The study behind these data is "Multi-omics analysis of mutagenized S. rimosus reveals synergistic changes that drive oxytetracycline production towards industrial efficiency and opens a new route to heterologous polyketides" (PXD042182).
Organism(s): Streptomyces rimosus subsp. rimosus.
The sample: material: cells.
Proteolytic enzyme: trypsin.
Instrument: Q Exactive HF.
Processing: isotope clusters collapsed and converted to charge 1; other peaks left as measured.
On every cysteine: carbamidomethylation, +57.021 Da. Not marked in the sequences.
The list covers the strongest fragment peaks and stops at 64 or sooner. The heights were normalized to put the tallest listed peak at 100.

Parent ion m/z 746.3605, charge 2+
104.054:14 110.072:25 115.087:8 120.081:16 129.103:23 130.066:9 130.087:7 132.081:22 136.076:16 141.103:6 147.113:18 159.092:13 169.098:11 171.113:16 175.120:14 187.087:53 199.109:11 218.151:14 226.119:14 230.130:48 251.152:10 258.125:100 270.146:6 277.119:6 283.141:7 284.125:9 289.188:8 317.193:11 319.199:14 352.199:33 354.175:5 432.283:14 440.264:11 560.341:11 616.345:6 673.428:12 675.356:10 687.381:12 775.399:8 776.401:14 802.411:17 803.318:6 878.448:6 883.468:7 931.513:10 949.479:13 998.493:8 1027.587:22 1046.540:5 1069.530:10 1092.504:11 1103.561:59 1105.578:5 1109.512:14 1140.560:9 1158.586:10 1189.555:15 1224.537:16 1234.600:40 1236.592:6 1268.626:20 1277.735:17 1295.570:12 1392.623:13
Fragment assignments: 147.113 = y1 | 218.151 = y2 | 319.199 = y3 | 432.283 = y4 | 560.341 = y5 | 673.428 = y6 | 931.513 = y8 | 1046.540 = y9 | 1103.561 = y10 | 1234.600 = y11 | 258.125 = b2 | 129.103 = y1-18 | 130.087 = y1-17 | 230.130 = a2 | 104.054 = immonium M | 159.092 = immonium W
Putative peptide: AWMGDEELQLTAK (confident)
Molecular formula: C65H102N16O22S | Calculated monoisotopic mass: 1490.7075 Da | Precursor error: -0.7 ppm | Intensity explained: 40% | Backbone bonds with an ion: 10 of 12 | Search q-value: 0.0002 | Protein: Sensory transduction protein regX3 (regX2, A0ABY3Z6H5) | Residues: 143-155 | Organism: Streptomyces rimosus